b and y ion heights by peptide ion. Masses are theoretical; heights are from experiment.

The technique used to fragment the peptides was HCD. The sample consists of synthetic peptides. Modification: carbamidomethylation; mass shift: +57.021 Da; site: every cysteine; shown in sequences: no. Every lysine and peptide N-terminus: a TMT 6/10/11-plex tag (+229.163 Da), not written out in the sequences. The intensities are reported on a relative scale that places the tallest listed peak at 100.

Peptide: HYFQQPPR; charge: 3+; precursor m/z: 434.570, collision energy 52
175.12,44 = y1; 184.12,7 = b1^2+; 185.12,1 = y3^2+; 272.17,21 = y2; 367.23,100 = b1; 369.22,18 = y3; 497.28,2 = y4; 530.29,14 = b2
625.34,1 = y5; 677.36,1 = b3

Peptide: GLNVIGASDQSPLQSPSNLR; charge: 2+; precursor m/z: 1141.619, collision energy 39
175.12,21 = y1; 287.19,32 = b1; 288.20,6 = y2; 400.28,31 = b2; 514.32,100 = b3; 613.39,83 = b4; 673.36,19 = y6; 726.47,46 = b5
783.49,22 = b6; 801.42,10 = y7; 854.53,15 = b7; 941.56,9 = b8; 1011.56,22 = y9; 1056.59,26 = b9; 1098.59,13 = y10; 1184.65,8 = b10
1226.65,39 = y11; 1271.68,12 = b11; 1341.68,8 = y12; 1428.71,11 = y13; 1499.74,7 = y14; 1556.77,34 = y15; 1669.85,12 = y16

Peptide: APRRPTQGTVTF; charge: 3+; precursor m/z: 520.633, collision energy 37
166.09,99 = y1; 267.13,64 = y2; 277.68,3 = b3^2+; 301.21,10 = b1; 355.73,6 = b4^2+; 454.79,5 = b6^2+; 518.81,5 = b7^2+; 547.33,15 = b8^2+
597.85,100 = b9^2+; 647.38,53 = b10^2+; 697.91,21 = b11^2+; 710.46,3 = b4; 1006.53,1 = y9; 1194.69,1 = b9